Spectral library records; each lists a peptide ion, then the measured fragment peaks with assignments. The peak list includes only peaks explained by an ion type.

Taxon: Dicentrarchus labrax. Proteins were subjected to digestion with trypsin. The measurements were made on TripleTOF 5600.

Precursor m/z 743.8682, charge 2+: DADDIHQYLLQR
    417.119: 15% <b4>
    529.352: 3% <y4>
    535.814: 4% <y8^2>
    667.273: 4% <b6>
    692.407: 18% <y5>
    735.349: 2% <precursor-NH3^2>
    795.326: 9% <b7>
    820.458: 24% <y6>
    941.360: 3% <b8-NH3>
    957.512: 21% <y7>
    958.392: 3% <b8>
    1312.610: 4% <b11>
    1486.722: 100% <precursor>
Match confidence: confident, 99%

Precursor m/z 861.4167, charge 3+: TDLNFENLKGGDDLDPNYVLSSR
    175.117: 8% <y1>
    217.081: 21% <b2>
    330.165: 20% <b3>
    349.184: 21% <y3>
    444.209: 11% <b4>
    462.265: 43% <y4>
    525.762: 9% <y9^2>
    561.335: 25% <y5>
    574.251: 9% <b5-NH3>
    591.281: 8% <b5>
    701.311: 18% <b13-H2O^2>
    724.399: 20% <y6>
    817.345: 6% <b7-NH3>
    838.447: 14% <y7>
    930.431: 14% <b8-NH3>
    935.496: 100% <y8>
    1033.496: 13% <y9-NH3>
    1050.521: 39% <y9>
    1051.526: 46% <y9+i>
    1204.557: 7% <b22^2>
Match confidence: confident, 99%